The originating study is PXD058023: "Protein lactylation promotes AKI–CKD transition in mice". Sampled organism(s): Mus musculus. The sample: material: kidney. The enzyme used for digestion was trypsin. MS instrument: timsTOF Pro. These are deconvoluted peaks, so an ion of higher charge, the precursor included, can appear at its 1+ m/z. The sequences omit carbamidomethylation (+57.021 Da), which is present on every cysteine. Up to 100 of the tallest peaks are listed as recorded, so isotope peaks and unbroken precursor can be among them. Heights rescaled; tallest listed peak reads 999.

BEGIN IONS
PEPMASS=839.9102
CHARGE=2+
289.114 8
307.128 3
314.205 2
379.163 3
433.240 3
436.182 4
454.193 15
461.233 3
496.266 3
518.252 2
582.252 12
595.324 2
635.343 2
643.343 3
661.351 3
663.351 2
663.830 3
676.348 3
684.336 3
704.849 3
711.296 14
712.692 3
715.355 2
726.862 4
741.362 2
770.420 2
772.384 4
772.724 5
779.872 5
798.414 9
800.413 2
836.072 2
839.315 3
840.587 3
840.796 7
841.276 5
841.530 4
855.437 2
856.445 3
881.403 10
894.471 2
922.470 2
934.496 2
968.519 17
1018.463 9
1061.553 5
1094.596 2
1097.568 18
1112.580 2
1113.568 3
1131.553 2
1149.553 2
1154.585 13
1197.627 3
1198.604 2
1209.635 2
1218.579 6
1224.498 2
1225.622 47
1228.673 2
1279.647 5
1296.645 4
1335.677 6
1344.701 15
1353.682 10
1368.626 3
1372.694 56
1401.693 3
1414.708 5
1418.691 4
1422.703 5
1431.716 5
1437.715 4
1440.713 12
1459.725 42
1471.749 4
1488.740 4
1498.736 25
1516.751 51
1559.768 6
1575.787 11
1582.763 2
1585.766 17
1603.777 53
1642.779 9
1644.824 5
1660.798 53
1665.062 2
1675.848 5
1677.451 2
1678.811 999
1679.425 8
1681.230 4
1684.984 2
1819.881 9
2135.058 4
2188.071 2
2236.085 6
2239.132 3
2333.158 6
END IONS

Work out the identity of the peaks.
ion	m/z
y(4)-18	289.114
y(4)	307.128
int LSL	314.205
int FSGS	379.163
y(5)-18	436.182
y(5)	454.193
y(7)	582.252
b(6)-18	643.343
b(6)	661.351
y(8)	711.296
a(7)	770.420
b(7)	798.414
b(8)	855.437
y(10)	881.403
b(9)	968.519
y(11)	1018.463
b(10)	1097.568
y(12)	1131.553
b(11)	1154.585
a(12)	1197.627
y(13)	1218.579
b(12)	1225.622
a(13)	1344.701
b(13)	1372.694
y(15)	1418.691
b(14)	1459.725
a(15)	1488.740
b(15)-18	1498.736
b(15)	1516.751
a(16)	1575.787
b(16)-18	1585.766
b(16)	1603.777
parent	1678.811

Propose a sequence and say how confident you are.
YPSLSLHGIEGAFSGSG - 99%

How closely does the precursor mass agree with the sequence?
Expected m/z 839.9072; deviation +3.6 ppm.